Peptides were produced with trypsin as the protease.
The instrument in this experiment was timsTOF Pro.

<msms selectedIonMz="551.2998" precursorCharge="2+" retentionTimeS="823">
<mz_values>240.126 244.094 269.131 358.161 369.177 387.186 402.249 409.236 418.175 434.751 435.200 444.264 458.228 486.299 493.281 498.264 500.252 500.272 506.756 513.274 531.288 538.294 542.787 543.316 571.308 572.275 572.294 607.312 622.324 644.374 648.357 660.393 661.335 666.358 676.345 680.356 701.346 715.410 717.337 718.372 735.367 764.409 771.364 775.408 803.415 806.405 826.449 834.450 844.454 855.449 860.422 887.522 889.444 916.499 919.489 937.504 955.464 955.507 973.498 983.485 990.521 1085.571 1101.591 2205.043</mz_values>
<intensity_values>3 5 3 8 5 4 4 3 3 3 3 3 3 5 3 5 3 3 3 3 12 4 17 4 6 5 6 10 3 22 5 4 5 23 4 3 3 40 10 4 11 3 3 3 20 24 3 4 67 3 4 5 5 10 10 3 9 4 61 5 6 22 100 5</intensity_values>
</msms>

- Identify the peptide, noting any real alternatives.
  KEEALENIR (confident)

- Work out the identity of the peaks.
  1101.591	precursor
844.454	y7
973.498	y8
715.410	y6
644.374	y5
542.787	precursor-NH3^2
531.288	y4
571.308	b5
369.177	b3-H2O
387.186	b3
402.249	y3
543.316	a5
513.274	y4-H2O
458.228	b4
826.449	y7-H2O

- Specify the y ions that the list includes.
  y3, y4, y5, y6, y7 and y8.

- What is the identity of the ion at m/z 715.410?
  The identity of the m/z 715.410 peak is y6: the last 6 residues (ALENIR), charge 1+.

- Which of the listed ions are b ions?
  b3, b4 and b5.

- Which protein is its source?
  Uncharacterized protein (EDS130_LOCUS7582, A0A813WWC6, Adineta ricciae), residues 69 to 77; it is shared, with other genes numbering 9.